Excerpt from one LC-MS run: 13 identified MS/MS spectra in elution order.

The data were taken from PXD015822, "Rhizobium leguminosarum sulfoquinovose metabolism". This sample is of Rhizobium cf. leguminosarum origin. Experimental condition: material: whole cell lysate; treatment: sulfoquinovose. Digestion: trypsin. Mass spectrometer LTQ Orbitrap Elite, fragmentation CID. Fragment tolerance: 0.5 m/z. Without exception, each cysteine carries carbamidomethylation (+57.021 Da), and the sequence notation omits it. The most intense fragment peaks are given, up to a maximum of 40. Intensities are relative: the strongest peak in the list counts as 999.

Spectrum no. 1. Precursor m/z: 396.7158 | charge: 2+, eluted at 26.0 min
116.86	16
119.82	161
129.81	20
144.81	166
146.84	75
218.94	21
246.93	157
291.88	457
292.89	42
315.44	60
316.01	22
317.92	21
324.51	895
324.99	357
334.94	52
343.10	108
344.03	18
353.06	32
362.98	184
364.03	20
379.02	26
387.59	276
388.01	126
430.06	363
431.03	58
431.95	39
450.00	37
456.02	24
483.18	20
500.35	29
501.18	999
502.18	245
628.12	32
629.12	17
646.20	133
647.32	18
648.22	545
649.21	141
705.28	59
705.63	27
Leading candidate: SGFASPVK, firm, 99%
Calculated mass: 791.4178 Da; Precursor error: -0.9 ppm; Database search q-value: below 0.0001; Order not fixed by the main ion series: P6-V7
Matched peaks:
501.18 y5
324.51 y6 2+
648.22 y6
291.88 b3
430.06 y4
387.59 parent-H2O 2+
502.18 y5 iso1
362.98 b4
144.81 b2
119.82 imm. F
649.21 y6 iso1
646.20 b7
343.10 y3
146.84 y1
705.28 y7
431.03 y4 iso1
450.00 b5
628.12 b7-H2O
353.06 y7 2+
364.03 b4 iso1
483.18 y5-H2O
647.32 b7 iso1
116.86 a2

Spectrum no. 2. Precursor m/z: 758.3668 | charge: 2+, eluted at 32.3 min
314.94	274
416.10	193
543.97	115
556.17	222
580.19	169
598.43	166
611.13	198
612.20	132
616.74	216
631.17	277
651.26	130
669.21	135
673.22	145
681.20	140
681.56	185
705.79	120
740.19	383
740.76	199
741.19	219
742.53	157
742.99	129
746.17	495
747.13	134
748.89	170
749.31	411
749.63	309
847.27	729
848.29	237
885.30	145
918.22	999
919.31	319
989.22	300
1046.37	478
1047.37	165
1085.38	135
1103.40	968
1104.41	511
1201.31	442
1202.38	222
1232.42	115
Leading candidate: LGLEGGAATDSNDPAK, firm, 99%
Calculated mass: 1514.7213 Da; Precursor error: -1.5 ppm; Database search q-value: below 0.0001; Order not fixed by the main ion series: L1-G2, S11-D13, P14-K16
Matched peaks:
918.22 y9
1103.40 y12
847.27 y8
1104.41 y12 iso1
746.17 y7
1046.37 y11
1201.31 b13
749.31 parent-H2O 2+
919.31 y9 iso1
989.22 y10
631.17 y6
314.94 y3
848.29 y8 iso1
1202.38 b13 iso1
616.74 y13 2+
580.19 b7-H2O
1047.37 y11 iso1
673.22 y14 2+
885.30 b10
669.21 b8
1085.38 y12-H2O
747.13 y7 iso1
651.26 b8-H2O
1232.42 y13

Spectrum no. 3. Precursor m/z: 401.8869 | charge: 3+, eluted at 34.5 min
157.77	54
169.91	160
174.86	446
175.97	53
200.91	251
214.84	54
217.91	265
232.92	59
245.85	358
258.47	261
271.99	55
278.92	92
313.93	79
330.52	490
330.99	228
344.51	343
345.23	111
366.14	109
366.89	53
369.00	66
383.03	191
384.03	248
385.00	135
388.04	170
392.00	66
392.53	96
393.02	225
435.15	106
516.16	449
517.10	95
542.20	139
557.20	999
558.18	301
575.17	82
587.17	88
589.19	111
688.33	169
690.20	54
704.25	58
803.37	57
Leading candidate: LAHLPGVDPER, good, 95%
Calculated mass: 1202.6408 Da; Precursor error: -1.6 ppm; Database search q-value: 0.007; Order not fixed by the main ion series: L1-L4, P5-G6, P9-E10
Matched peaks:
516.16 y4
174.86 y1
344.51 b7 2+
384.03 y3-NH3
393.02 b8-H2O 2+
383.03 y3-H2O
688.33 b7
589.19 b6
435.15 b4
517.10 y4 iso1
803.37 b8

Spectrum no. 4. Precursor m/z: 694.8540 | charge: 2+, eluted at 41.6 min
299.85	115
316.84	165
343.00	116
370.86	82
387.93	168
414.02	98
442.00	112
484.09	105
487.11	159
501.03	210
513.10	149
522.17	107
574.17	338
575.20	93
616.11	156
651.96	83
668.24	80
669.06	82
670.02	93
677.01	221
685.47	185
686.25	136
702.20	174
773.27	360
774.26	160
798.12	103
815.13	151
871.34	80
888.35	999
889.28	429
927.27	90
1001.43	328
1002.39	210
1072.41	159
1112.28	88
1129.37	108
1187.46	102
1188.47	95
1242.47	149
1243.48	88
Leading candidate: SNDALDAQSNIIK, firm, 99%
Calculated mass: 1387.6943 Da; Precursor error: -0.6 ppm; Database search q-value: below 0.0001; Order not fixed by the main ion series: S1-N2, N10-I11
Matched peaks:
888.35 y8
889.28 y8 iso1
773.27 y7
574.17 y5
1001.43 y9
1002.39 y9 iso1
501.03 b5
702.20 y6
387.93 b4
316.84 b3
774.26 y7 iso1
1072.41 y10
487.11 y4
616.11 b6
815.13 b8
1242.47 b12
299.85 b3-NH3
1129.37 b11
484.09 b5-NH3
798.12 b8-NH3
1187.46 y11
1188.47 y11 iso1
575.20 y5 iso1
670.02 b7-NH3
1112.28 b11-NH3
1243.48 b12 iso1
669.06 b7-H2O
370.86 b4-NH3
871.34 y8-NH3

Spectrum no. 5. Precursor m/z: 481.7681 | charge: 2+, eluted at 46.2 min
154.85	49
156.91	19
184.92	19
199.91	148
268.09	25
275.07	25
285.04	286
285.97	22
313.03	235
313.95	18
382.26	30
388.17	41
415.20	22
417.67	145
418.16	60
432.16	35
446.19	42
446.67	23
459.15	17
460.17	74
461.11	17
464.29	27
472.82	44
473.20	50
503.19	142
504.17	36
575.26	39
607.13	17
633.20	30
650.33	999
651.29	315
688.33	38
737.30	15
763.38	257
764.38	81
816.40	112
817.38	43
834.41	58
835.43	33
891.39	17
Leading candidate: AGAIFDIQK, firm, 99%
Calculated mass: 961.5233 Da; Precursor error: -1.7 ppm; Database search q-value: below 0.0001; Order not fixed by the main ion series: none
Matched peaks:
650.33 y5
651.29 y5 iso1
763.38 y6
313.03 b4
199.91 b3
417.67 y7 2+
503.19 y4
816.40 b8
764.38 y6 iso1
460.17 b5
834.41 y7
472.82 parent-H2O 2+
446.19 y8 2+
388.17 y3
575.26 b6
688.33 b7
504.17 y4 iso1
432.16 a5
835.43 y7 iso1
382.26 y6 2+
633.20 y5-NH3
275.07 y2
461.11 b5 iso1

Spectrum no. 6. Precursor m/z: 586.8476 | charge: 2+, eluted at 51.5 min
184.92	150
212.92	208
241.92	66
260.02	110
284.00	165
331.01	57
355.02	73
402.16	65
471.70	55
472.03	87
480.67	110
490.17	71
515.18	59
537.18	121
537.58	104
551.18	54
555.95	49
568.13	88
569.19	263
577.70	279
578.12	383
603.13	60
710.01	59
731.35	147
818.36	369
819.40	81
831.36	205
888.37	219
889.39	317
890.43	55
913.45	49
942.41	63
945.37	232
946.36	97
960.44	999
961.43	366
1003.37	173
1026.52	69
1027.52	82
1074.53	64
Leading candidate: VLAASDTIAAIK, firm, 99%
Calculated mass: 1171.6812 Da; Precursor error: -0.5 ppm; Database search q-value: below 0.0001; Order not fixed by the main ion series: D6-T7
Matched peaks:
960.44 y10
578.12 parent-H2O 2+
818.36 y8
961.43 y10 iso1
889.39 y9
212.92 b2
284.00 b3
184.92 a2
731.35 y7
537.18 y11 2+
480.67 y10 2+
260.02 y2
819.40 y8 iso1
355.02 b4
1026.52 b11
402.16 y4
942.41 y10-H2O
515.18 y5
331.01 y3
890.43 y9 iso1
471.70 y10-H2O 2+
913.45 b10

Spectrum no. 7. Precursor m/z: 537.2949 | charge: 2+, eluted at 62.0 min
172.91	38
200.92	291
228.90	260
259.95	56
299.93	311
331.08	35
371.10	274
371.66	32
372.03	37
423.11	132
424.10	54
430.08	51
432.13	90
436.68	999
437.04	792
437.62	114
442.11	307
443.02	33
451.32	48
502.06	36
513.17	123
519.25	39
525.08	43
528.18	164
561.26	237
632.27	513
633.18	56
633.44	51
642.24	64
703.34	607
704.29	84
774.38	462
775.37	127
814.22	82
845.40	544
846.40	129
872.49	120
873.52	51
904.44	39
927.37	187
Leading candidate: DLAAAAETALK, firm, 99%
Calculated mass: 1072.5764 Da; Precursor error: -1.1 ppm; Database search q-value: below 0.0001; Order not fixed by the main ion series: D1-L2
Matched peaks:
703.34 y7
845.40 y9
632.27 y6
774.38 y8
299.93 b3
442.11 b5
200.92 a2
371.10 b4
228.90 b2
561.26 y5
927.37 b10
528.18 parent-H2O 2+
423.11 y9 2+
846.40 y9 iso1
775.37 y8 iso1
513.17 b6
432.13 y4
704.29 y7 iso1
814.22 b9
642.24 b7
633.18 y6 iso1
331.08 y3
443.02 b5 iso1

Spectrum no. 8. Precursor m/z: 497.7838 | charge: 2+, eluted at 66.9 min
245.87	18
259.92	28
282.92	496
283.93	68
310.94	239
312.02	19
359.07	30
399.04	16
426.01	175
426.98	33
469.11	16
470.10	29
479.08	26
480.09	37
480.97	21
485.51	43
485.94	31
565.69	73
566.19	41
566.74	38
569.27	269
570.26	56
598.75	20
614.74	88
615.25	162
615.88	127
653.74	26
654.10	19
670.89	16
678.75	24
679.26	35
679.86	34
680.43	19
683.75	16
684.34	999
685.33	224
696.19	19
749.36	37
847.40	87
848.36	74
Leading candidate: FYDPLLVK, firm, 99%
Calculated mass: 993.5535 Da; Precursor error: -0.5 ppm; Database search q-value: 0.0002; Order not fixed by the main ion series: P4-L5
Matched peaks:
684.34 y6
282.92 a2
569.27 y5
310.94 b2
685.33 y6 iso1
426.01 b3
847.40 y7
848.36 b7
570.26 y5 iso1
749.36 b6
426.98 b3 iso1
359.07 y3

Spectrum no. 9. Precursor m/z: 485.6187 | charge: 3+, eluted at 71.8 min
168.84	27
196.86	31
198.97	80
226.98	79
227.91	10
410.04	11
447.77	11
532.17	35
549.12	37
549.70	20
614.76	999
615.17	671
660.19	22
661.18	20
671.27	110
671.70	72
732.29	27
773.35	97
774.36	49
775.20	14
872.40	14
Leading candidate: LLMEVHPIYVLK, good, 90%
Calculated mass: 1453.8367 Da; Precursor error: -1.7 ppm; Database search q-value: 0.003; Order not fixed by the main ion series: M3-H6, P7-K12
Matched peaks:
614.76 y10 2+
671.27 y11 2+
198.97 a2
226.98 b2
732.29 y6

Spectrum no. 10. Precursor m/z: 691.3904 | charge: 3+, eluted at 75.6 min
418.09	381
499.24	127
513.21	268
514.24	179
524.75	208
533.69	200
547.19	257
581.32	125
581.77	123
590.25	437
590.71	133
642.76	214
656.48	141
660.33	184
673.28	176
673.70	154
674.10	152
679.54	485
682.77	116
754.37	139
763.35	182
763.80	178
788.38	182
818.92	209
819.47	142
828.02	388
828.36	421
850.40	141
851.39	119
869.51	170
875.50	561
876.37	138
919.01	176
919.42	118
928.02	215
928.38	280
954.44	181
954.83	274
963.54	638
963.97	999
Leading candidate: KGVTAPIASATSLSQLESLAK, good, 90%
Calculated mass: 2071.1525 Da; Precursor error: -1.5 ppm; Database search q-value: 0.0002; Order not fixed by the main ion series: K1-T11, S12-L13, S18-L19
Matched peaks:
963.97 b20 2+
875.50 y8
590.25 b13-H2O 2+
828.36 b17 2+
418.09 y4
547.19 y5
928.02 b19 2+
642.76 b14 2+
660.33 y6
763.35 b16 2+
788.38 y7
876.37 y8 iso1
499.24 b11 2+

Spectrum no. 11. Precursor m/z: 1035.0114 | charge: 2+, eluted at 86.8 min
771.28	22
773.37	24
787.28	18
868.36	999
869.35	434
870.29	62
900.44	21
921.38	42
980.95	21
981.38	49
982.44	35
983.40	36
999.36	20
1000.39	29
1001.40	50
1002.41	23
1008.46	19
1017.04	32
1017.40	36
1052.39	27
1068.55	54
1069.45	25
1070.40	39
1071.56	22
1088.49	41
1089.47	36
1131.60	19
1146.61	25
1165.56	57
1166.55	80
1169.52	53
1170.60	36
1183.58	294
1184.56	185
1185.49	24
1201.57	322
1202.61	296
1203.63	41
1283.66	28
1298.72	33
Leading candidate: VEWLSGDLTSLPPPAEDSR, good, 90%
Calculated mass: 2068.0113 Da; Precursor error: -1.5 ppm; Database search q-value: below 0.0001; Order not fixed by the main ion series: V1-D7, P13-R19
Matched peaks:
868.36 y8
869.35 y8 iso1
1201.57 b11
1202.61 b11 iso1
1183.58 b11-H2O
1184.56 b11-H2O iso1
1068.55 y10
1169.52 y11
1001.40 b9
981.38 y9
1088.49 b10
1070.40 b10-H2O
1170.60 y11 iso1
983.40 b9-H2O
982.44 y9 iso1
1298.72 b12
1069.45 y10 iso1
1002.41 b9 iso1
771.28 y7
1071.56 b10-H2O iso1
900.44 b8
787.28 b7

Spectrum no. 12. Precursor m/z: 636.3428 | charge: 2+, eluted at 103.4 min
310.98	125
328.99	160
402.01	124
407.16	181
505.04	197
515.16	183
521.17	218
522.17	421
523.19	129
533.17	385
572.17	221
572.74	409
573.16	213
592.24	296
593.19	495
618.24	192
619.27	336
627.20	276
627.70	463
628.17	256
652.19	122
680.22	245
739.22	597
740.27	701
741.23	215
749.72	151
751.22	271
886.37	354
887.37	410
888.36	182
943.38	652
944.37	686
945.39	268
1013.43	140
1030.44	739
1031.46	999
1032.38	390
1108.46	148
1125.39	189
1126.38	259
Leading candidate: AGISGFFANFLK, firm, 99%
Calculated mass: 1270.6710 Da; Precursor error: +0.0 ppm; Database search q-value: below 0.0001; Order not fixed by the main ion series: A1-G2, F10-L11
Matched peaks:
1030.44 y9
943.38 y8
739.22 y6
627.70 parent-H2O 2+
572.74 y10 2+
533.17 b6
886.37 y7
592.24 y5
751.22 b8
680.22 b7
521.17 y4
1125.39 b11
515.16 b6-H2O
407.16 y3
328.99 b4
1108.46 b11-NH3
1013.43 y9-NH3
310.98 b4-H2O
652.19 a7

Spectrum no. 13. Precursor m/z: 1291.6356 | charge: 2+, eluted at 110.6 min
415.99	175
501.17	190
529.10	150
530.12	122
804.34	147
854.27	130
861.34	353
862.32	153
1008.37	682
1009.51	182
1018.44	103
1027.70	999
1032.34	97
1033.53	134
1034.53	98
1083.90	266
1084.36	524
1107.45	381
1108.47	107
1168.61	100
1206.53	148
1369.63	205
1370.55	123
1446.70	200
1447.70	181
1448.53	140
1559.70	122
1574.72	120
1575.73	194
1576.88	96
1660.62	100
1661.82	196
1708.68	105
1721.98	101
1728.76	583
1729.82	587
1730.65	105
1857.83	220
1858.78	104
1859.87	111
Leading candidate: SSQIIPVEPFDYVVFGGSGDLAER, good, 90%
Calculated mass: 2581.2700 Da; Precursor error: -5.2 ppm; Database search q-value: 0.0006; Order not fixed by the main ion series: S1-I4, P6-V7, P9-D11, G17-R24
Matched peaks:
1027.70 y19 2+
1008.37 y10
1729.82 y16 iso1
1728.76 y16
1084.36 y20 2+
1107.45 y11
861.34 y9
1857.83 y17
1369.63 y13
501.17 a5
1009.51 y10 iso1
415.99 b4
862.32 y9 iso1
529.10 b5
1206.53 y12
804.34 y8
854.27 b8
1370.55 y13 iso1
1574.72 b14
1108.47 y11 iso1
1858.78 y17 iso1
1018.44 y19-H2O 2+